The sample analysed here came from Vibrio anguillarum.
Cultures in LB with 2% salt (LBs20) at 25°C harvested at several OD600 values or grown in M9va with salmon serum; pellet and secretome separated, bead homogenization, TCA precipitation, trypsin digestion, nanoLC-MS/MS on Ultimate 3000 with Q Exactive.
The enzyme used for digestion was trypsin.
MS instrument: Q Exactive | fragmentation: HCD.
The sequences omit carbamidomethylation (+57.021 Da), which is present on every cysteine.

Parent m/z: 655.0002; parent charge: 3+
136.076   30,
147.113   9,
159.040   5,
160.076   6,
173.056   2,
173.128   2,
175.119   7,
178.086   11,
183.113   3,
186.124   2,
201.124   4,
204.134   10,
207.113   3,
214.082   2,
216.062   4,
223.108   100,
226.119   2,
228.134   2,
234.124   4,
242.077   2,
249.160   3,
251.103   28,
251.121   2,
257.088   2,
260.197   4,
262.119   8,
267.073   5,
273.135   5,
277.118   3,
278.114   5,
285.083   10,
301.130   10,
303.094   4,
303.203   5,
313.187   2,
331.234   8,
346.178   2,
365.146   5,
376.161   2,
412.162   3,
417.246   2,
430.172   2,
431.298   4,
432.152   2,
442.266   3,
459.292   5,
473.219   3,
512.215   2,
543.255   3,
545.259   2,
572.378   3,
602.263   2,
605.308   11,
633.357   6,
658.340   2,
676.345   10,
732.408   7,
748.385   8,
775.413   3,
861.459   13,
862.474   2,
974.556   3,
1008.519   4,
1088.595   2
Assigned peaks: 147.113 [y1]; 204.134 [y2]; 303.203 [y3]; 431.298 [y4]; 633.357 [y6]; 748.385 [y7]; 974.556 [y9]; 1088.595 [y10]; 251.103 [b2]; 186.124 [y2-H2O]; 346.178 [b3-H2O]; 223.108 [a2]; 173.128 [int IS-CO]; 183.113 [int IS-H2O]; 201.124 [int IS]; 228.134 [int NL]; 234.124 [int NF-CO]; 262.119 [int NF]; 278.114 [int YN]; 365.146 [int SYN]; 376.161 [int NFN]; 512.215 [int SYNF]; 136.076 [imm. Y]
Proposed sequence: SYISYNFNLLDSDKVGK (prob. 99%)
Modifications: none | Formula: C89H135N21O29 | Calculated mass: 1961.9735 Da | Backbone bonds with an ion: 9 of 16 | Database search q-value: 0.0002 | Observed mass: 1961.979 Da